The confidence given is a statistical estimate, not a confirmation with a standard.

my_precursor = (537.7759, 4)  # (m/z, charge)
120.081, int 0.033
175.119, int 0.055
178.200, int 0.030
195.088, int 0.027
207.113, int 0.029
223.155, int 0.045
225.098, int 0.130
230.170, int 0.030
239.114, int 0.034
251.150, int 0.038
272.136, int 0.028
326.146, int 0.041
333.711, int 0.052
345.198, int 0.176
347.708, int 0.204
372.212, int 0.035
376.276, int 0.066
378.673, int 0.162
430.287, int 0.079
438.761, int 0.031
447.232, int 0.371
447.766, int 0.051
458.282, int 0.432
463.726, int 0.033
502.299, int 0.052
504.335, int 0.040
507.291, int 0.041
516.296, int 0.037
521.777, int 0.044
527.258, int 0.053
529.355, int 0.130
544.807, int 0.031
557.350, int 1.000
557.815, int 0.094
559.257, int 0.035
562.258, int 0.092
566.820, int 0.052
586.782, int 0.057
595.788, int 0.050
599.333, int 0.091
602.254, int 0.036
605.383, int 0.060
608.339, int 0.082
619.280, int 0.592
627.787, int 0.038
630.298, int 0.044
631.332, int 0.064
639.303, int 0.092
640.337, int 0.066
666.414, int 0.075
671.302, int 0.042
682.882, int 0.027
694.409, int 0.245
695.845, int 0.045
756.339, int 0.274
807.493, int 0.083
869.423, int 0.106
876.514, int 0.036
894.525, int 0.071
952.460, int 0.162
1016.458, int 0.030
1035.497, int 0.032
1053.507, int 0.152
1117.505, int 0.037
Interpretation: [+229.1629]-DLVHLSHTM[+15.9949]LHGDGTNR (near certain, 99%)
PTMs: a TMT 6/10/11-plex tag on the N-terminus and oxidation on M9
Chemical formula: C87[13C]4H147N28[15N]O29S
Calculated monoisotopic mass: 2147.0745 Da
Mass error: +0.0 ppm
Share of listed intensity explained: 87%
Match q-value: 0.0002
Measured neutral mass: 2147.074 Da
Residues whose order the peaks leave open: G14-N16
What each peak is: 557.350 = b3, 619.280 = y6, 458.282 = b2, 447.232 = y4, 756.339 = y7, 694.409 = b4, 347.708 = b4(2+), 345.198 = b1, 378.673 = y7(2+), 952.460 = y9-CH4SO, 1053.507 = y10-CH4SO, 225.098 = int. SH, 529.355 = a3, 869.423 = y8, 557.815 = b8-H2O(2+), 639.303 = y12-CH4SO(2+), 562.258 = y5, 807.493 = b5, 430.287 = a2, 666.414 = a4, 894.525 = b6, 640.337 = b9(2+), 631.332 = b9-H2O(2+), 175.119 = y1, 527.258 = y10-CH4SO(2+), 566.820 = b8(2+), 447.766 = b6(2+), 595.788 = y11-CH4SO(2+), 223.155 = int. HL-CO, 521.777 = precursor-CH4SO(4+), 671.302 = y12(2+), 326.146 = int. SHT, 507.291 = b7-H2O(2+), 627.787 = y11(2+), 251.150 = int. HL, 1117.505 = y10, 516.296 = b7(2+), 876.514 = b6-H2O, 602.254 = y6-NH3, 559.257 = y10(2+), 239.114 = int. HT, 438.761 = b6-H2O(2+), 1016.458 = y9, 230.170 = intact tag, 272.136 = y2-NH3, 195.088 = int. HG

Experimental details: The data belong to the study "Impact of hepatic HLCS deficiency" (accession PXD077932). The biological material was derived from Mus musculus. Recorded for this sample: run type: fraction series; material: liver; genotype: Hlcs floxed; time: 24 h fasted; tmt mix: eGFP-injected control and iCre-injected Hlcs liver knockout; fraction: 2. Digest: trypsin. Note that the data were acquired on Orbitrap Fusion Lumos with HCD fragmentation.